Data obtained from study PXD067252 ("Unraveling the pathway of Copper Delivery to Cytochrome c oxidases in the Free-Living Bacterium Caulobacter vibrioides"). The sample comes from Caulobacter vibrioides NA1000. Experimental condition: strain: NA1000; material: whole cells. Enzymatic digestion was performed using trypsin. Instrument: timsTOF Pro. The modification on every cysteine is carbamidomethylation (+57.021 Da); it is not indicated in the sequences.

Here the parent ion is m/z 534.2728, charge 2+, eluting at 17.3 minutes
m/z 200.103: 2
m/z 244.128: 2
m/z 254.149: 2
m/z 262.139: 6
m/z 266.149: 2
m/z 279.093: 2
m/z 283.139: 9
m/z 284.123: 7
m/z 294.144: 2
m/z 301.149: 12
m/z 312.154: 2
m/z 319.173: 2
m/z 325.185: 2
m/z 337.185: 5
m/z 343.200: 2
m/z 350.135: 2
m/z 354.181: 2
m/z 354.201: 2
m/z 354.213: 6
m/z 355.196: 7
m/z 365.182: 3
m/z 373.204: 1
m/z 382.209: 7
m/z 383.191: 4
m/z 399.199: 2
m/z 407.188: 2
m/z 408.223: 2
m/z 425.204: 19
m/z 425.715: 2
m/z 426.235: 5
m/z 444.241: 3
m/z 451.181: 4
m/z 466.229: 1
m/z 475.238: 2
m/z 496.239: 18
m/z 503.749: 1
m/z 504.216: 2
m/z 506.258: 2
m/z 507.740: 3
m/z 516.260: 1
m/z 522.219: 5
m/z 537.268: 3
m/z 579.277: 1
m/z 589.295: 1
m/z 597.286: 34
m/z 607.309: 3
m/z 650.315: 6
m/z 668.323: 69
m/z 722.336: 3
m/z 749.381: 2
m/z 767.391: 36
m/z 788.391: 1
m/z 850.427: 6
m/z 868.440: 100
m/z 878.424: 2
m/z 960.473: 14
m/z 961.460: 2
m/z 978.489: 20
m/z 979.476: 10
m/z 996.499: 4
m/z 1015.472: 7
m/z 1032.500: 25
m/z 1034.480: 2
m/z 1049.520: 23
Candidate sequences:
  AQTVATAYDK	99%
Modifications: none
Monoisotopic mass: 1066.5295 Da
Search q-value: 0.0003
Source protein: S-layer protein (rsaA, P35828)
Precursor neutral mass: 1066.531 Da
Residues the ladder does not order: D9-K10
Assigned peaks: y8 = 868.44, y6 = 668.32, y7 = 767.39, y5 = 597.29, y9-H2O = 978.49, y3 = 425.20, y4 = 496.24, b3 = 301.15, y9-NH3 = 979.48, b3-H2O = 283.14, b4-H2O = 382.21, b3-NH3 = 284.12, y2 = 262.14, y8-H2O = 850.43, y6-H2O = 650.32, internal-TAYD = 451.18, b4-NH3 = 383.19, y9 = 996.50, y3-H2O = 407.19, b2 = 200.10, y2-H2O = 244.13, internal-VATA = 343.20, y8-H2O²⁺ = 425.72, internal-AYD = 350.14, y7-H2O = 749.38, b8-H2O = 788.39, y5-H2O = 579.28